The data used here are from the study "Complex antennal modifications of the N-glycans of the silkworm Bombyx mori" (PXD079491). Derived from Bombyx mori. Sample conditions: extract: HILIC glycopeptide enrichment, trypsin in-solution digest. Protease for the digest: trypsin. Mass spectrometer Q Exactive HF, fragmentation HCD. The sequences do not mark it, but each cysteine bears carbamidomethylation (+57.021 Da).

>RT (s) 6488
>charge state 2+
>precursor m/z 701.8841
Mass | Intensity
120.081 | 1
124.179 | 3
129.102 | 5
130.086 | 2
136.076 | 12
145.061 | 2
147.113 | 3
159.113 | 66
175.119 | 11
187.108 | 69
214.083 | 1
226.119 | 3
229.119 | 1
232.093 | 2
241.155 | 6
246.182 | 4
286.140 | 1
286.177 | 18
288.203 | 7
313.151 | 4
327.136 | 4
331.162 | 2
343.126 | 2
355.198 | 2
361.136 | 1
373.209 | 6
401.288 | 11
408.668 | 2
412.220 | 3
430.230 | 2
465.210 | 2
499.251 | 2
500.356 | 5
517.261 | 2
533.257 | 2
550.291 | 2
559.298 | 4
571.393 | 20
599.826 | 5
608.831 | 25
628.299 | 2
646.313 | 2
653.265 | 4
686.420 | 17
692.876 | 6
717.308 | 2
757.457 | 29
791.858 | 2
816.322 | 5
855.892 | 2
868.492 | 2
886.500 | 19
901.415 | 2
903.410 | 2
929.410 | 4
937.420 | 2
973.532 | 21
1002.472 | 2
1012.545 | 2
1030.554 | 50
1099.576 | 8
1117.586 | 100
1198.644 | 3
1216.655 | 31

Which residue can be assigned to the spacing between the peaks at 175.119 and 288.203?
It works out to 113.084, which fits leucine or isoleucine (L/I) (residue mass 113.084).

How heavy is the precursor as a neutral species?
Take the m/z, subtract 1.00728, multiply what remains by 2, and you get 1401.754 Da.

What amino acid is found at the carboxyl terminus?
Arginine, symbol R.

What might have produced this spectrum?
- SVVSGSEADAVILR (prob. 99%)

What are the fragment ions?
int. SG (145.061); a2 (159.113); y1 (175.119); b2 (187.108); int. SGS-H2O (214.083); int. SGS (232.093); int. DAV (286.140); b3 (286.177); y2 (288.203); int. VSGS (331.162); b4-H2O (355.198); int. SGSE (361.136); b4 (373.209); y3 (401.288); b5-H2O (412.220); b5 (430.230); b6-H2O (499.251); y4 (500.356); b6 (517.261); y11-H2O(2+) (550.291); y11(2+) (559.298); y5 (571.393); y12-H2O(2+) (599.826); y12(2+) (608.831); b7-H2O (628.299); y6 (686.420); p-H2O(2+) (692.876); y7 (757.457); y8-H2O (868.492); y8 (886.500); b10 (903.410); y9 (973.532); b11 (1002.472); y10-H2O (1012.545); y10 (1030.554); y11-H2O (1099.576); y11 (1117.586); y12-H2O (1198.644); y12 (1216.655)